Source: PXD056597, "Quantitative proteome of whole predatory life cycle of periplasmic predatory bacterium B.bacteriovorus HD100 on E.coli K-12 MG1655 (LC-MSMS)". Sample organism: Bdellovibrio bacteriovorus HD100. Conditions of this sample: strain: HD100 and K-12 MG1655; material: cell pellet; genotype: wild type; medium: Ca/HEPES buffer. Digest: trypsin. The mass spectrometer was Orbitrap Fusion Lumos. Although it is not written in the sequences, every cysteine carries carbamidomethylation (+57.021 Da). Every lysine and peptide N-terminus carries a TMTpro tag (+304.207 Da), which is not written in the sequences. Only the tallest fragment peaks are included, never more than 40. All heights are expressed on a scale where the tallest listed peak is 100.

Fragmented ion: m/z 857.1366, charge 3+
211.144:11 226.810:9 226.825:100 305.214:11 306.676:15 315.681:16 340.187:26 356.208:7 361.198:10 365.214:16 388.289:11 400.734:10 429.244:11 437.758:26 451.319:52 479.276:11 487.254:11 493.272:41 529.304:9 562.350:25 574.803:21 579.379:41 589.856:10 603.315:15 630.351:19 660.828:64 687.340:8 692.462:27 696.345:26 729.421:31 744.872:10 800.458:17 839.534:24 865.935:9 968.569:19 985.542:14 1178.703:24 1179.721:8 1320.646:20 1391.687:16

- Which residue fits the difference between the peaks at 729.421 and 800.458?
  The separation is 71.037, consistent with alanine (A) at residue mass 71.037.

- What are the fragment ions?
  451.319: y1 +K, 579.379: y2 +Q, 692.462: y3 +L, 839.534: y4 +F, 968.569: y5 +E, 1178.703: y7 +PI, 589.856: y7^2, 529.304: b2 +SH, 630.351: b3 +T, 315.681: b3^2, 729.421: b4 +V, 365.214: b4^2, 800.458: b5 +A, 400.734: b5^2, 429.244: b6^2 +G, 985.542: b7 +Q, 493.272: b7^2, 574.803: b8^2 +Y, 603.315: b9^2 +G, 1320.646: b10 +D, 660.828: b10^2, 1391.687: b11 +A, 696.345: b11^2, 744.872: b12^2 +P, 865.935: b14^2 +IE, 562.350: y2-NH3, 306.676: b3-H2O^2, 356.208: b4-H2O^2, 687.340: b11-H2O^2, 211.144: internal PI, 340.187: internal PIE, 487.254: internal PIEF, 305.214: cleaved tag

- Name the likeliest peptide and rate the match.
  SHTVAGQYGDAPIEFLQK
Reliability: almost certain
Competing matches: none close